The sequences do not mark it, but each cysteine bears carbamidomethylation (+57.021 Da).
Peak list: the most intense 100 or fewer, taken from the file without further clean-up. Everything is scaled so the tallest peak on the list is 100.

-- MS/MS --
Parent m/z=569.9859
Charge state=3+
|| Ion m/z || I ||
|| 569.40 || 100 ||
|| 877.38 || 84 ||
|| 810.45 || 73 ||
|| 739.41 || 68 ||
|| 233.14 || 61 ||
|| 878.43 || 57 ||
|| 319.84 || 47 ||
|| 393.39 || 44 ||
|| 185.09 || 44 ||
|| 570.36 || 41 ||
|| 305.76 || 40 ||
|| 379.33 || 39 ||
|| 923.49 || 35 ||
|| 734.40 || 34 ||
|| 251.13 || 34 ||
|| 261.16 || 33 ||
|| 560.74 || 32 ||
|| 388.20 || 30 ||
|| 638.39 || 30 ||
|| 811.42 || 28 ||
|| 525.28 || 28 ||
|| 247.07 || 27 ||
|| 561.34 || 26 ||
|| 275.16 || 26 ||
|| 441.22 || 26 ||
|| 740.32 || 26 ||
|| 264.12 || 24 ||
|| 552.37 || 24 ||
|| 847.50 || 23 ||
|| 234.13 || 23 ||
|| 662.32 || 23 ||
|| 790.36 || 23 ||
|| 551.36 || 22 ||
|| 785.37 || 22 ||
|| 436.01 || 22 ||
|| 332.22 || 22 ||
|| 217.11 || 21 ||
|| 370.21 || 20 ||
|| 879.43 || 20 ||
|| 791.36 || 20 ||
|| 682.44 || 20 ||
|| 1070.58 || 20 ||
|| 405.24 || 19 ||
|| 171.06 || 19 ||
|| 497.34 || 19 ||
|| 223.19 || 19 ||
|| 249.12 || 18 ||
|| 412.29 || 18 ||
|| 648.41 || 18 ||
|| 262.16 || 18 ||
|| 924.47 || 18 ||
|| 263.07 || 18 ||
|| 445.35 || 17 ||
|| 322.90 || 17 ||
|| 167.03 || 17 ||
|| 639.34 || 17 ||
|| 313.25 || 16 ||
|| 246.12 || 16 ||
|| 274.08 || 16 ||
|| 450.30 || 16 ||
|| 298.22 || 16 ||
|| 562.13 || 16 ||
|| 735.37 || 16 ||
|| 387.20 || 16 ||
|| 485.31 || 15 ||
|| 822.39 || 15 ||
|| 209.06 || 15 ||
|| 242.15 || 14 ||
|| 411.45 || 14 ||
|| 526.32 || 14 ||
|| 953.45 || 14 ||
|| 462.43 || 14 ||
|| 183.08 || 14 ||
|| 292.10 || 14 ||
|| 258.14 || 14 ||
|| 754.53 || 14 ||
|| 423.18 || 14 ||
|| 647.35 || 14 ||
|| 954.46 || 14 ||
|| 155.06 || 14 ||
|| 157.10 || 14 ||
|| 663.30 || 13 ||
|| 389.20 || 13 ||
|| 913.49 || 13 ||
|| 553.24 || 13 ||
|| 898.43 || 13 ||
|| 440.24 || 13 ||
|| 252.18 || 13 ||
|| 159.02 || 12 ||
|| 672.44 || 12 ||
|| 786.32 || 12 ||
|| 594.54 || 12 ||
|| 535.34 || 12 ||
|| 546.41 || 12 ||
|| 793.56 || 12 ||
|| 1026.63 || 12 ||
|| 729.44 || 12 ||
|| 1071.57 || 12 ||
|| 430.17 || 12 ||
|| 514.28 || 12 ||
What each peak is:
y(1) +R[+10.0083]	185.09
y(2) +Q	313.25
y(3) +Q	441.22
y(5) +LQ	682.44
y(6) +G	739.41
y(7) +A	810.45
y(8) +L	923.49
y(8) 2+	462.43
y(9) +F	1070.58
y(12) 2+ +HHL	729.44
b(2) +LH	251.13
b(3) +H	388.20
b(4) +H	525.28
b(5) +L	638.39
b(5) 2+	319.84
b(6) +F	785.37
b(6) 2+	393.39
b(7) +L	898.43
b(8) 2+ +A	485.31
b(9) +G	1026.63
y(3)-H2O	423.18
b(2)-H2O	233.14
b(10)-H2O 2+	561.34
a(2)	223.19
b(3)-H2O or y(6) 2+	370.21
b(5) M+1	639.34
y(6) M+1	740.32
b(6) M+1	786.32
y(7) M+1	811.42
y(8) M+1	924.47
y(9) M+1	1071.57
Sequence: LHHHLFLAGLQQQR[+10.0083] - almost certain, 99%
Molecular formula: C71[13C]6H120N22[15N]4O18
Monoisotopic mass: 1706.9357 Da
Mass error: +0.1 ppm
Share of listed intensity explained: 37%
Bond coverage: 11 of 13
From protein: Histone deacetylase 7 (HDAC7, Q8WUI4)
Precursor neutral mass: 1706.936 Da
Order taken from the database: L1-H2, L10-Q11

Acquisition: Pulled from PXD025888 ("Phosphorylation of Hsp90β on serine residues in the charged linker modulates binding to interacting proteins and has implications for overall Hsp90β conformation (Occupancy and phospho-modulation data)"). The sample comes from Homo sapiens. Measurements were performed with Orbitrap Fusion as the instrument. Low-resolution MS/MS; allow 0.5 m/z on fragment masses.